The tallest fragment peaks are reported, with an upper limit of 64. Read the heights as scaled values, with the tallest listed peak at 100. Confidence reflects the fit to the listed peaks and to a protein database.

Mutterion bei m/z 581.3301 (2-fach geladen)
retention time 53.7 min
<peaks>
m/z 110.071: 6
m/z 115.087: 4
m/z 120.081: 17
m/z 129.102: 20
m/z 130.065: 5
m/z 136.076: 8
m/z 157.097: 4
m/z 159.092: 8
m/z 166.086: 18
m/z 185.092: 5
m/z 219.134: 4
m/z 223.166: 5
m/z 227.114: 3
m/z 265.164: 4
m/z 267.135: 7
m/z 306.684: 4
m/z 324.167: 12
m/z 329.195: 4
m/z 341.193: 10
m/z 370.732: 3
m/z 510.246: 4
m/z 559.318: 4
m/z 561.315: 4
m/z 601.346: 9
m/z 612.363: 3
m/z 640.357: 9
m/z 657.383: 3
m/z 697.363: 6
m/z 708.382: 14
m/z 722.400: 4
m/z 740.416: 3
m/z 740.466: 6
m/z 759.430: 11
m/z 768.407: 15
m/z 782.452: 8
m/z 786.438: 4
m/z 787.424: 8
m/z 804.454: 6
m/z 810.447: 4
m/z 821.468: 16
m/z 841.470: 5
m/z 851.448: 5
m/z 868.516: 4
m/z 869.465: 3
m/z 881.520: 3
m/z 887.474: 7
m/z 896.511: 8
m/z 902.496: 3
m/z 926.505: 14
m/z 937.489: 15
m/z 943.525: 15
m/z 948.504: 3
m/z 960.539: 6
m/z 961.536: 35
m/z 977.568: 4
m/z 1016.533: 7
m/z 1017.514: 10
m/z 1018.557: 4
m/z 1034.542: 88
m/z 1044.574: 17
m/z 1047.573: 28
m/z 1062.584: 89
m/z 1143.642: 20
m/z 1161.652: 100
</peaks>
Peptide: PSRIFWRTV [99%]
Molecular formula: C55H84N16O12; Calculated monoisotopic mass: 1160.6455 Da; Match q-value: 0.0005; Protein: Large ribosomal subunit protein uL13 (RPL13A, P40429); Species: Homo sapiens; Neutral mass: 1160.646 Da; Stretches of unproven order: P1-S2
Interpreted peaks: y2 219.134, y4 561.315, y5 708.382, y6 821.468, y7 977.568, b2 185.092, b3 341.193, b5 601.346, b6 787.424, b7 943.525, b8 1044.574, y7-NH3 960.539, y8-NH3 1047.573, b3-NH3 324.167, b7-NH3 926.505, a2 157.097, a6 759.430, prec 1161.652, imm. F 120.081, imm. W 159.092

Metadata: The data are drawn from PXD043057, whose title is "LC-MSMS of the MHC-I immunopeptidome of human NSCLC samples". Sample: Homo sapiens. Proteogenomic study of the MHC class I immunopeptidome of primary non-small cell lung cancer tumors, using sample-specific RNA-seq databases to identify MHC I-associated peptides and classify them as mutated or unmutated tumor antigens. All runs are tumor samples from individual patients, some injected twice, with no treatment or control groups. Sample details: material: lung tumor tissue; clinical group: non-small cell lung carcinoma; extract: MHC class I immunoprecipitation (W6/32), eluted peptides. Digestion: none; peptides measured without protease treatment. Acquisition instrument: orbitrap.